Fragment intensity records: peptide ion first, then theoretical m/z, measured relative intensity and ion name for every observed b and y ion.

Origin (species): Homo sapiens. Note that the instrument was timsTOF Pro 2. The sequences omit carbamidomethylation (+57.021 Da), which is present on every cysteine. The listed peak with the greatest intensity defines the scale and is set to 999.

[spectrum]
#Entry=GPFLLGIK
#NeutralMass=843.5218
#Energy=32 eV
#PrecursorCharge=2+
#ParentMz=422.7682
Mass          norm. int.    ion
-----------------------------------------
260.1969      415           y2+
302.1499      465           b3+
317.2183      999           y3+
415.2340      130           b4+
430.3024      330           y4+
528.3181      110           b5+
585.3395      260           b6+

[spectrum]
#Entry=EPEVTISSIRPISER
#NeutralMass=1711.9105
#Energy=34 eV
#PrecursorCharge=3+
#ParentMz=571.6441
Mass          norm. int.    ion
-----------------------------------------
522.7935      277           y9++
579.3355      199           y10++
601.3304      321           y5+
629.8593      999           y11++
679.3936      391           y12++
743.9149      343           y13++

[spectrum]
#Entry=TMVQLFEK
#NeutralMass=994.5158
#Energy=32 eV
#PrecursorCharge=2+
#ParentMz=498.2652
Mass          norm. int.    ion
-----------------------------------------
233.0954      863           b2+
276.1554      795           y2+
332.1638      999           b3+
423.2238      679           y3+
536.3079      979           y4+
573.3065      699           b5+
664.3665      659           y5+
763.4349      514           y6+
894.4753      417           y7+

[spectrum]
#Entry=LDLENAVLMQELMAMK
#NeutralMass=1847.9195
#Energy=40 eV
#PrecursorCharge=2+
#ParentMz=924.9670
Mass          norm. int.    ion
-----------------------------------------
342.2024      595           b3+
349.1904      680           y3+
471.2449      425           b4+
480.2309      482           y4+
585.2878      198           b5+
593.3149      999           y5+
656.3250      397           b6+
722.3575      503           y6+
755.3934      269           b7+
850.4161      149           y7+
868.4775      468           b8+
981.4566      524           y8+
999.5179      376           b9+
1094.5406     142           y9+
1193.6091     135           y10+
1264.6462     234           y11+
1378.6891     149           y12+

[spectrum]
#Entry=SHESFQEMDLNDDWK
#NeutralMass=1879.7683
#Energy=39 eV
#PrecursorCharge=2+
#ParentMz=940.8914
Mass          norm. int.    ion
-----------------------------------------
354.1408      999           b3+
790.3730      457           y6+
845.3424      457           b7+
1091.4098     505           b9+
1165.4830     602           y9+
1293.5416     373           y10+

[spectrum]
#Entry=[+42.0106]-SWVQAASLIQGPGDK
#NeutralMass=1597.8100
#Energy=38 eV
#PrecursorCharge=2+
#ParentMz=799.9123
Mass          norm. int.    ion
-----------------------------------------
316.1292      999           b2+
415.1976      400           b3+
416.2140      508           y4+
473.2354      558           y5+
543.2562      658           b4+
601.2940      400           y6+
614.2933      391           b5+
685.3304      566           b6+
714.3781      258           y7+
772.3624      400           b7+
827.4622      166           y8+
914.4942      291           y9+
985.5313      475           y10+
998.5306      75            b9+
1056.5684     774           y11+
1184.6270     508           y12+
1283.6954     92            y13+

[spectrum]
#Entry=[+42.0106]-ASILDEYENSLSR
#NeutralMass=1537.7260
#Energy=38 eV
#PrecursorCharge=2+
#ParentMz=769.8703
Mass          norm. int.    ion
-----------------------------------------
314.1711      311           b3+
427.2551      317           b4+
462.2671      560           y4+
576.3100      621           y5+
671.3246      299           b6+
705.3526      999           y6+
834.3880      347           b7+
868.4159      524           y7+
997.4585      171           y8+
1112.4855     835           y9+
1164.5055     792           b10+
1225.5696     451           y10+

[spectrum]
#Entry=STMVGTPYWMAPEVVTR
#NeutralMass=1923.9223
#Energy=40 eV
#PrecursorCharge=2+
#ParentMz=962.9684
Mass          norm. int.    ion
-----------------------------------------
276.1666      721           y2+
320.1275      777           b3+
375.2350      655           y3+
419.1959      999           b4+
474.3035      633           y4+
476.2173      633           b5+
577.2650      477           b6+
700.3988      666           y6+
771.4359      866           y7+
837.3811      200           b8+
902.4764      389           y8+
1088.5558     655           y9+
1225.5381     355           b11+
1251.6190     122           y10+
1348.6719     688           y11+
1506.7410     710           y13+
1550.7018     433           b14+

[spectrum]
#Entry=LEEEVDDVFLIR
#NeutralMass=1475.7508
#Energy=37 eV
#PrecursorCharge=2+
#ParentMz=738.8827
Mass          norm. int.    ion
-----------------------------------------
243.1339      651           b2+
288.2030      714           y2+
372.1765      535           b3+
401.2871      518           y3+
501.2191      999           b4+
548.3555      89            y4+
647.4239      223           y5+
762.4509      598           y6+
830.3414      464           b7+
877.4778      812           y7+
976.5462      437           y8+
1105.5887     89            y9+
1234.6313     633           y10+
1363.6740     303           y11+

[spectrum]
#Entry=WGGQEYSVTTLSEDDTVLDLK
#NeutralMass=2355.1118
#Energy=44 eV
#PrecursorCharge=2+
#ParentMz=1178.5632
Mass          norm. int.    ion
-----------------------------------------
260.1969      999           y2+
375.2238      288           y3+
488.3079      522           y4+
558.2307      432           b5+
587.3763      837           y5+
721.2940      630           b6+
907.3945      207           b8+
918.4778      423           y8+
1008.4421     99            b9+
1047.5205     279           y9+
1109.4899     360           b10+
1134.5525     414           y10+
1222.5739     189           b11+
1449.7319     423           y13+